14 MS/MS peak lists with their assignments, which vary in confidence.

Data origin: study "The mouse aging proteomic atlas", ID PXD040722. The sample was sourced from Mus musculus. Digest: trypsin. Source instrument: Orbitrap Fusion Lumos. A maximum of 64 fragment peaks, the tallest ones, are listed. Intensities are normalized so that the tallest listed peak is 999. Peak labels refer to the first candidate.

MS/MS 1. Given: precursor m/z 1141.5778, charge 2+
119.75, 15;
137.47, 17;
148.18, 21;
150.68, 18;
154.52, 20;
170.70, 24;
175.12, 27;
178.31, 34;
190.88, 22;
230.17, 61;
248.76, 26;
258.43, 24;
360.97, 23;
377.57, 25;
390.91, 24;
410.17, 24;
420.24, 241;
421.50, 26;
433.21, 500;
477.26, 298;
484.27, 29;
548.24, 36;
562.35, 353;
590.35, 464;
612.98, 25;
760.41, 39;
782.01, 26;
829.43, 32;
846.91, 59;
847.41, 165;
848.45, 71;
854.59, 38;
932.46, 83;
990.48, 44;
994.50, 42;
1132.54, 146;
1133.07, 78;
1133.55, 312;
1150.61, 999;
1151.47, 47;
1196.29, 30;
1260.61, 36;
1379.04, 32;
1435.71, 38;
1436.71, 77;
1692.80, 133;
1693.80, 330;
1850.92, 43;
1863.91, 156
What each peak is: 175.12 y1 | 433.21 y5 | 548.24 y6 | 1150.61 y9 | 1435.71 y12 | 1692.80 y15 | 846.91 y15 2+ | 420.24 b1 | 477.26 b2 | 590.35 b3 | 760.41 b5 | 1132.54 b9 | 829.43 b6-H2O | 562.35 a3 | 1133.07 prec-NH3 2+
Suggested sequence: (tmtpro)-DGIP(ox)GSP(ox)GDP(ox)GK(tmtpro)DGGSGR, likely

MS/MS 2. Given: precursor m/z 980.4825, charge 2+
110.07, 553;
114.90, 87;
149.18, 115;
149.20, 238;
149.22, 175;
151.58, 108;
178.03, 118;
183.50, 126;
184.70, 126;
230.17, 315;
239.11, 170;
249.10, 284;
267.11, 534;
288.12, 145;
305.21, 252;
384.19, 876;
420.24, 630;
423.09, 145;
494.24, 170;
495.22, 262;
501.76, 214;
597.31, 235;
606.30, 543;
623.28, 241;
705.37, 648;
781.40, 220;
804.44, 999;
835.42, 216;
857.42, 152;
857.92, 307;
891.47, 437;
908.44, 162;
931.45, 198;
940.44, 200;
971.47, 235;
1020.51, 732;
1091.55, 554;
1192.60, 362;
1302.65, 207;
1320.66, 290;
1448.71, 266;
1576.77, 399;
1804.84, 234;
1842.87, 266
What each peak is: 384.19 y3 | 940.44 y8 | 420.24 b1 | 606.30 b3 | 705.37 b4 | 804.44 b5 | 891.47 b6 | 1020.51 b7 | 1091.55 b8 | 1192.60 b9 | 1320.66 b10 | 1448.71 b11 | 1576.77 b12 | 857.42 b13 2+ | 1842.87 b14 | 494.24 y4-H2O | 495.22 y4-NH3 | 623.28 y5-NH3 | 1302.65 b10-H2O | 971.47 prec-H2O 2+ | 239.11 int. HE-CO | 249.10 int. HE-H2O | 267.11 int. HE | 288.12 int. SEA | 110.07 H immonium | 305.21 cleaved tag | 857.92 b13 2+ M+1
Suggested sequence: (tmtpro)-DGEVVSEATQQQHEV, confident

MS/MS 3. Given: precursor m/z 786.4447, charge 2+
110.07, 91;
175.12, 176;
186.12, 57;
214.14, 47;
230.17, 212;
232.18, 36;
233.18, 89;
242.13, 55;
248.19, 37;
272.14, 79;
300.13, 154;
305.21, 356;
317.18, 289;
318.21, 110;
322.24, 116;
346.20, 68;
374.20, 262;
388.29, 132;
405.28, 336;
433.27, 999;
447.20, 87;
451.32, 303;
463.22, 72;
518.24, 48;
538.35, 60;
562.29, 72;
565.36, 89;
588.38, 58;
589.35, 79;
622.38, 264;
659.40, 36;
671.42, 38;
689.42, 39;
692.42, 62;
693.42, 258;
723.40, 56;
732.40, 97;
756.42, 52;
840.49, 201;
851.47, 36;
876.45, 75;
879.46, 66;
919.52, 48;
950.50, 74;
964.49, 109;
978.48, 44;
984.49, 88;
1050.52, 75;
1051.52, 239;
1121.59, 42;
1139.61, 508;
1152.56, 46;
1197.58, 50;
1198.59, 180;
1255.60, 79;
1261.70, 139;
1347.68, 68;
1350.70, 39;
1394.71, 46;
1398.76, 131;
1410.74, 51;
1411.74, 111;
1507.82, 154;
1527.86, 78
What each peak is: 451.32 y1 | 565.36 y2 | 622.38 y3 | 693.42 y4 | 840.49 y5 | 1139.61 y7 | 433.27 b1 | 732.40 b3 | 879.46 b4 | 950.50 b5 | 405.28 a1 | 851.47 a4 | 447.20 int. PW(ox)F | 518.24 int. PW(ox)FA | 305.21 cleaved tag
Suggested sequence: (tmtpro)-QPW(ox)FAGNK(tmtpro), possible; else (tmtpro)-QP(ox)WFAGNK(tmtpro), unlikely

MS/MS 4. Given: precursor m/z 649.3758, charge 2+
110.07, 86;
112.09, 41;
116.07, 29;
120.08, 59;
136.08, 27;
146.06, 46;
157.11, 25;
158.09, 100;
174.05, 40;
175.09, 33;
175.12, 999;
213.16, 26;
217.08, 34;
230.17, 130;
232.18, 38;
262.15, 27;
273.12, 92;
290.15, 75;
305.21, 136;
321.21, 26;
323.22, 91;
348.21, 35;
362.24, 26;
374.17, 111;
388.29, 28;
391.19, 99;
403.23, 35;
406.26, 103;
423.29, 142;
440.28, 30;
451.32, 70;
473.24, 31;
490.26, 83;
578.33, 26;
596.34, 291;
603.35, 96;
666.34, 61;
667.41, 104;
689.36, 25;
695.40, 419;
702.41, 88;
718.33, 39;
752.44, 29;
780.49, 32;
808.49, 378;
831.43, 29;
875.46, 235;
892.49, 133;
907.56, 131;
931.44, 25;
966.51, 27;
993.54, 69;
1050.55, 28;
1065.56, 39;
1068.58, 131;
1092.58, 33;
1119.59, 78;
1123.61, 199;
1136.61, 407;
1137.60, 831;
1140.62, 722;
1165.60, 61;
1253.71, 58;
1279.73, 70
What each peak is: 175.12 y1 | 290.15 y2 | 391.19 y3 | 490.26 y4 | 603.35 y5 | 702.41 y6 | 892.49 y7 | 406.26 b1 | 596.34 b2 | 695.40 b3 | 808.49 b4 | 907.56 b5 | 157.11 y1-H2O | 158.09 y1-NH3 | 273.12 y2-NH3 | 374.17 y3-NH3 | 473.24 y4-NH3 | 875.46 y7-NH3 | 578.33 b2-H2O | 667.41 a3 | 780.49 a4 | 213.16 int. VL | 217.08 int. TD | 403.23 int. W(kyn)VL | 112.09 R-NH3 immonium | 305.21 cleaved tag
Suggested sequence: (tmtpro)-TW(kyn)VLVTDR, probable

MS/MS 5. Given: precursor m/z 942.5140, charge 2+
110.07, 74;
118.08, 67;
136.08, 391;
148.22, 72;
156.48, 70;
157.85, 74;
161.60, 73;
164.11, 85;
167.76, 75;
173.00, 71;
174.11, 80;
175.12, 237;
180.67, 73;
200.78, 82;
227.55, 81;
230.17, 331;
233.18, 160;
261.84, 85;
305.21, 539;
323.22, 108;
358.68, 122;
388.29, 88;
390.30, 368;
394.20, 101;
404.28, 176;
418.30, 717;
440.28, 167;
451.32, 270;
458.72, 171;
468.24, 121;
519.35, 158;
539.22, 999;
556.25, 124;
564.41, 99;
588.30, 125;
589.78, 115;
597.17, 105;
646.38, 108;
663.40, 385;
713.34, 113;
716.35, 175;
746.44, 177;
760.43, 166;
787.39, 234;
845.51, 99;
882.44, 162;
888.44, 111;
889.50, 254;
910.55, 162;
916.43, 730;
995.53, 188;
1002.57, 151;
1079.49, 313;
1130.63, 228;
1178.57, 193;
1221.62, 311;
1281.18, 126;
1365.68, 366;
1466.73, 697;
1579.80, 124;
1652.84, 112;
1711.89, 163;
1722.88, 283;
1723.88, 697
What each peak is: 175.12 y1 | 556.25 y3 | 882.44 y6 | 995.53 y7 | 1221.62 y9 | 1365.68 y11 | 1466.73 y12 | 418.30 b1 | 519.35 b2 | 663.40 b4 | 889.50 b6 | 1002.57 b7 | 1130.63 b8 | 539.22 y3-NH3 | 390.30 a1 | 440.28 int. IQVV | 468.24 int. PEIQ | 136.08 Y immonium | 305.21 cleaved tag
Suggested sequence: (tmtpro)-ITGSPEIQVVW(diox)YR, probable

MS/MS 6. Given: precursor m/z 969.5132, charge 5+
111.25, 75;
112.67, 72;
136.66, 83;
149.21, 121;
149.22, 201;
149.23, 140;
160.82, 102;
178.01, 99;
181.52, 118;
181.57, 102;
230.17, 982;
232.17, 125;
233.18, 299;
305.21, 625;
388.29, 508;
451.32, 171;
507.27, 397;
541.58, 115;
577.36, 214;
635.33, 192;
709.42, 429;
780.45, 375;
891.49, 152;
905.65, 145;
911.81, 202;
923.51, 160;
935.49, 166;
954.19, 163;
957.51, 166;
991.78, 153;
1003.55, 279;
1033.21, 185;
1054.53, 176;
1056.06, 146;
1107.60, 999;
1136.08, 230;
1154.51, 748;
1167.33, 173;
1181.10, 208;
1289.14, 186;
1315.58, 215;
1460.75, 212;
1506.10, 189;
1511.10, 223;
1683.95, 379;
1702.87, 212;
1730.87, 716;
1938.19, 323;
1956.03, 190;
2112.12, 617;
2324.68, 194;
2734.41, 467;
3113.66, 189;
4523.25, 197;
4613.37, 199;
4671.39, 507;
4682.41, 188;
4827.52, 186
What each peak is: 451.32 y1 | 709.42 y4 | 780.45 y5 | 1107.60 y8 | 1683.95 y11 | 1056.06 y16 2+ | 3113.66 y24 | 507.27 b2 | 635.33 b3 | 1154.51 b8 | 1730.87 b11 | 911.81 b19 3+ | 891.49 y6-H2O | 1702.87 a11 | 577.36 int. SGK(tmtpro) | 305.21 cleaved tag
Suggested sequence: (tmtpro)-SDQSSTEDSGK(tmtpro)PTGGNSGK(tmtpro)PTGGDSGK(tmtpro)PTEAGSNK(tmtpro), probable

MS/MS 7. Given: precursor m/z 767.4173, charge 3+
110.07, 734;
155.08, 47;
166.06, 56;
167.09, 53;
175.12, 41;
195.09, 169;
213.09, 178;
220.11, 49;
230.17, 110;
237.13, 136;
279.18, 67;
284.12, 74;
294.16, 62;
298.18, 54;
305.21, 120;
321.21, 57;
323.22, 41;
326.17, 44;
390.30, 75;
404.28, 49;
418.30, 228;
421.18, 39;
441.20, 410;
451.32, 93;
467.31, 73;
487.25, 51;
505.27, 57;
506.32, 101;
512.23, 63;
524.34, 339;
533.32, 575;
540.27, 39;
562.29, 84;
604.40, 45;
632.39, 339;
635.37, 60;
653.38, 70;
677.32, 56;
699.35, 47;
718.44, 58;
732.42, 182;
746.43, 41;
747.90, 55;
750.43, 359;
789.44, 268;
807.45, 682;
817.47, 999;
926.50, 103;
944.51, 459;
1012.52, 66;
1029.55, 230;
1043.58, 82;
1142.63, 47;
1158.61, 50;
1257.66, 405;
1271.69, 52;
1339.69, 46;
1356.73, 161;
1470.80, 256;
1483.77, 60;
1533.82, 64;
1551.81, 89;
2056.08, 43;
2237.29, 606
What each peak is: no assignments
Suggested sequence: none found

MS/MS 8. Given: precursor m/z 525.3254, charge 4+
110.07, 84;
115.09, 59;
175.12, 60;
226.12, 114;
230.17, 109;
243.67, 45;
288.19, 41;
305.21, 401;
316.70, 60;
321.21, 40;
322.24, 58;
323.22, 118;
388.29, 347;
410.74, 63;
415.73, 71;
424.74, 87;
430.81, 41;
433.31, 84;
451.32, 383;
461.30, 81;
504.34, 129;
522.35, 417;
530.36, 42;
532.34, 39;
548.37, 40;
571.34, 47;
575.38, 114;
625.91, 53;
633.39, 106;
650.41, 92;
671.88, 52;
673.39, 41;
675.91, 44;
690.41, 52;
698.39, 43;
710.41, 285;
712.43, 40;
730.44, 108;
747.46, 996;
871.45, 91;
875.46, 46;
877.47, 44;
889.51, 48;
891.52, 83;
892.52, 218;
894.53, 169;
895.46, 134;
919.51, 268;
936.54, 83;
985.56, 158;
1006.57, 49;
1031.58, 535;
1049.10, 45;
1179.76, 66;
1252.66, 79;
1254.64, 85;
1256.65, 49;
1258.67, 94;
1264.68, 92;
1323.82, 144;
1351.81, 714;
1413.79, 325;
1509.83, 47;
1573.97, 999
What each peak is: 451.32 y1 | 522.35 y2 | 650.41 y3 | 747.46 y4 | 1179.76 y5 | 625.91 y6 2+ | 433.31 b1 | 504.34 b2 | 575.38 b3 | 288.19 b3 2+ | 424.74 b6 2+ | 919.51 b7 | 1351.81 b8 | 633.39 y3-NH3 | 730.44 y4-NH3 | 243.67 b2-H2O 2+ | 415.73 b6-H2O 2+ | 891.52 a7 | 1323.82 a8 | 690.41 int. GEAK(tmtpro) | 305.21 cleaved tag
Suggested sequence: (tmtpro)-KAASGEAK(tmtpro)PQAK(tmtpro), probable; else K(tmtpro)AASGEAK(tmtpro)PQAK(tmtpro), unlikely

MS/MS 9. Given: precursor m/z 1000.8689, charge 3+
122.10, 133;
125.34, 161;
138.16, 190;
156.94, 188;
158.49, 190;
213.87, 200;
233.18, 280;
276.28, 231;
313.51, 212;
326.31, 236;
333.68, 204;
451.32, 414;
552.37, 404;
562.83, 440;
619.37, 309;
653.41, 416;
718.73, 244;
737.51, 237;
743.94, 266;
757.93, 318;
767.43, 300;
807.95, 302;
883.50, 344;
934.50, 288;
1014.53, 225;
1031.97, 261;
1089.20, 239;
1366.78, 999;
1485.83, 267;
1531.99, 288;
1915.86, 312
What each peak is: 451.32 y1 | 552.37 y2 | 653.41 y3 | 883.50 y5 | 737.51 b1 | 562.83 b5 2+ | 619.37 b6 2+ | 1366.78 b7 | 807.95 b9 2+
Suggested sequence: (tmtpro)-K(tmtpro)SENGLEFTSSGSANTETTK(tmtpro), probable

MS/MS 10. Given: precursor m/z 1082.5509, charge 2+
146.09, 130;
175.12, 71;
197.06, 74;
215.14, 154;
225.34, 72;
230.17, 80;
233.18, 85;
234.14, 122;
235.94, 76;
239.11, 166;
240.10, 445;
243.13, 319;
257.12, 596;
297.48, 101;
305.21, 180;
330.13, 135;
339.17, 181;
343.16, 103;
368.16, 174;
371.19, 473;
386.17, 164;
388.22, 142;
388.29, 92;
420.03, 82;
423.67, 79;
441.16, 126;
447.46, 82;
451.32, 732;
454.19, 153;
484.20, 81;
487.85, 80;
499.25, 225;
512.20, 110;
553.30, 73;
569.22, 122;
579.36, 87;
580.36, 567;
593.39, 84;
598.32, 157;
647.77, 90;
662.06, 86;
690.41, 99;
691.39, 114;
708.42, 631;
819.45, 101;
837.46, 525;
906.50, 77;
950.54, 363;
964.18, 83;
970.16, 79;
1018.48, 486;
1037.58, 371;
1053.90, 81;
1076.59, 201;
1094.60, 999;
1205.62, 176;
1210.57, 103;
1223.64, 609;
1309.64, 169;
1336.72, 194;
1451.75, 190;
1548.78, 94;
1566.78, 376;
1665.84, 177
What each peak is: 451.32 y1 | 580.36 y2 | 708.42 y3 | 837.46 y4 | 950.54 y5 | 1037.58 y6 | 1094.60 y7 | 1223.64 y8 | 1336.72 y9 | 1451.75 y10 | 1566.78 y11 | 1665.84 y12 | 243.13 b2 | 371.19 b3 | 499.25 b4 | 598.32 b5 | 690.41 y3-H2O | 691.39 y3-NH3 | 819.45 y4-H2O | 1076.59 y7-H2O | 1205.62 y8-H2O | 215.14 a2 | 257.12 int. QQ | 330.13 int. VDD | 343.16 int. QVD | 368.16 int. EQQ-H2O | 386.17 int. EQQ | 305.21 cleaved tag
Suggested sequence: LEQQVDDLEGSLEQEK(tmtpro), confident

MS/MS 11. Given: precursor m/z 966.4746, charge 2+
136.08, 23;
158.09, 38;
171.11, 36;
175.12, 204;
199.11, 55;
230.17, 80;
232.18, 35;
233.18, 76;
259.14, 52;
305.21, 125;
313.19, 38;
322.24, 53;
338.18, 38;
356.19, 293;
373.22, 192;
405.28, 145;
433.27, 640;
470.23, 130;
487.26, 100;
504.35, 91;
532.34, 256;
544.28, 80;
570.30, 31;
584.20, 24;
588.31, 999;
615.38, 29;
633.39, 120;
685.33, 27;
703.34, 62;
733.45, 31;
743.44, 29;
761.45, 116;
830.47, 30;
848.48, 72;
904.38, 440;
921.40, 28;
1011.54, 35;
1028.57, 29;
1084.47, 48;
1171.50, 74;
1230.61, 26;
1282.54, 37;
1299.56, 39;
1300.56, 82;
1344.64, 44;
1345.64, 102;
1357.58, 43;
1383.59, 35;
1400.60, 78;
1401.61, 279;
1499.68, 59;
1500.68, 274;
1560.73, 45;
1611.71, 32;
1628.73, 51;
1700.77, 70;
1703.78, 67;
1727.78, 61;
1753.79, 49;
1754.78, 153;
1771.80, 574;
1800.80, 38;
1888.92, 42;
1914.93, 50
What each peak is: 175.12 y1 | 373.22 y3 | 487.26 y4 | 588.31 y5 | 703.34 y6 | 921.40 y7 | 1084.47 y8 | 1171.50 y9 | 1299.56 y10 | 1400.60 y11 | 1499.68 y12 | 433.27 b1 | 532.34 b2 | 633.39 b3 | 761.45 b4 | 848.48 b5 | 1011.54 b6 | 1344.64 b8 | 158.09 y1-NH3 | 259.14 y2-NH3 | 356.19 y3-NH3 | 470.23 y4-NH3 | 570.30 y5-H2O | 685.33 y6-H2O | 904.38 y7-NH3 | 1383.59 y11-NH3 | 615.38 b3-H2O | 743.44 b4-H2O | 830.47 b5-H2O | 405.28 a1 | 504.35 a2 | 733.45 a4 | 171.11 int. PT-CO | 199.11 int. PT | 584.20 int. SYW(diox)D | 136.08 Y immonium | 305.21 cleaved tag
Suggested sequence: (tmtpro)-QVTQSYW(diox)DTNPTR, probable

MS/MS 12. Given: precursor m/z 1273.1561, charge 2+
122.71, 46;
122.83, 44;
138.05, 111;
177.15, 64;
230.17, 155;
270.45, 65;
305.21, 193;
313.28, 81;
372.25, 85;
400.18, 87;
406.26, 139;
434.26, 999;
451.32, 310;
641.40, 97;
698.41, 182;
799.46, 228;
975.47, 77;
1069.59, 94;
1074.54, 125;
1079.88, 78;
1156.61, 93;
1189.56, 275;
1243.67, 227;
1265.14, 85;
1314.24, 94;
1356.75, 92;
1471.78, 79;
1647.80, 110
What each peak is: 451.32 y1 | 641.40 y2 | 698.41 y3 | 799.46 y4 | 1069.59 y8 | 1156.61 y9 | 1243.67 y10 | 1356.75 y11 | 1471.78 y12 | 434.26 b1 | 975.47 b6 | 1074.54 b7 | 1189.56 b8 | 1647.80 b14 | 406.26 a1 | 305.21 cleaved tag
Suggested sequence: (tmtpro)-EPNSENVDISSGGGVTGW(kyn)K(tmtpro), probable

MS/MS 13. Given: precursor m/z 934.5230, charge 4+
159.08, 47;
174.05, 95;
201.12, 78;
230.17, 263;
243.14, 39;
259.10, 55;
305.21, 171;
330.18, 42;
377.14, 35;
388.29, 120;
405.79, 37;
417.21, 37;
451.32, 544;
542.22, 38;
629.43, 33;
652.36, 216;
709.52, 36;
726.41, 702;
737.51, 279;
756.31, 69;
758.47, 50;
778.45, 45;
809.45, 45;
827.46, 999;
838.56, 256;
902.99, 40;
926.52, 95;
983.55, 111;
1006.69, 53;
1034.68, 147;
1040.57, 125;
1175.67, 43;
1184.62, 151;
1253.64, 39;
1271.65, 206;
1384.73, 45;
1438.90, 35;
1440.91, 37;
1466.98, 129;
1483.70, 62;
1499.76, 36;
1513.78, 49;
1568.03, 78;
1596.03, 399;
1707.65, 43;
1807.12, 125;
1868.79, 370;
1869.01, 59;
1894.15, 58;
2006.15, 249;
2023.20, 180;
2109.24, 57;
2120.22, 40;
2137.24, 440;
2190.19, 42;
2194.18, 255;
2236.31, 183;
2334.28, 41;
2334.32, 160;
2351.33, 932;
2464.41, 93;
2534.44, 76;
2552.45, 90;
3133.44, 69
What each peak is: 451.32 y1 | 726.41 y3 | 827.46 y4 | 926.52 y5 | 983.55 y6 | 1040.57 y7 | 1184.62 y9 | 1271.65 y10 | 1384.73 y11 | 1499.76 y12 | 737.51 b1 | 838.56 b2 | 1034.68 b4 | 1466.98 b5 | 1596.03 b6 | 1807.12 b8 | 1894.15 b9 | 2023.20 b10 | 2137.24 b11 | 2236.31 b12 | 2351.33 b13 | 2464.41 b14 | 652.36 y2-NH3 | 809.45 y4-H2O | 1253.64 y10-H2O | 2120.22 b11-NH3 | 2334.32 b13-NH3 | 2534.44 b15-NH3 | 709.52 a1 | 1006.69 a4 | 1568.03 a6 | 2109.24 a11 | 159.08 int. TG | 201.12 int. IS | 259.10 int. SGGG | 377.14 int. TGW(diox) | 542.22 int. PNSEN | 629.43 int. PVK(tmtpro) | 758.47 int. PVK(tmtpro)E | 305.21 cleaved tag
Suggested sequence: (tmtpro)-K(tmtpro)TPVK(tmtpro)EPNSENVDISSGGGVTGW(diox)K(tmtpro), probable

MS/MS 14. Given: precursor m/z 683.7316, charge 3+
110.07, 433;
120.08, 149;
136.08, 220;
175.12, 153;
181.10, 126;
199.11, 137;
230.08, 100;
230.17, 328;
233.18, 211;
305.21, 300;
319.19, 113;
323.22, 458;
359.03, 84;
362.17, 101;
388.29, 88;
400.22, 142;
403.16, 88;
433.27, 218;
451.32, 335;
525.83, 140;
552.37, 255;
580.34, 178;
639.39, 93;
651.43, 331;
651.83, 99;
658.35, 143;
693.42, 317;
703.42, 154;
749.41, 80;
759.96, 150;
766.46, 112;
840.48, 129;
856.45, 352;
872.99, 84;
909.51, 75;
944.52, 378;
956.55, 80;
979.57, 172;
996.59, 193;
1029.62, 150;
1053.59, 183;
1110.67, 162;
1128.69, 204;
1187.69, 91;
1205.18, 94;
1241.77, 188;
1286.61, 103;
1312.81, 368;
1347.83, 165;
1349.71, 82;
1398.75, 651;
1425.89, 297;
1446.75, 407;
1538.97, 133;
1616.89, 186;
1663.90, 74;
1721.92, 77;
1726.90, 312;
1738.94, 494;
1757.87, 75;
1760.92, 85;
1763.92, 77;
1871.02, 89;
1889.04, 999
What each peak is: 451.32 y1 | 552.37 y2 | 651.43 y3 | 766.46 y4 | 1053.59 y6 | 433.27 b1 | 580.34 b2 | 693.42 b3 | 996.59 b5 | 1398.75 b8 | 749.41 b9 2+ | 979.57 b5-NH3 | 403.16 int. PW(kyn)D | 120.08 F immonium | 305.21 cleaved tag
Suggested sequence: (tmtpro)-QFLFRPW(kyn)DVTK(tmtpro), probable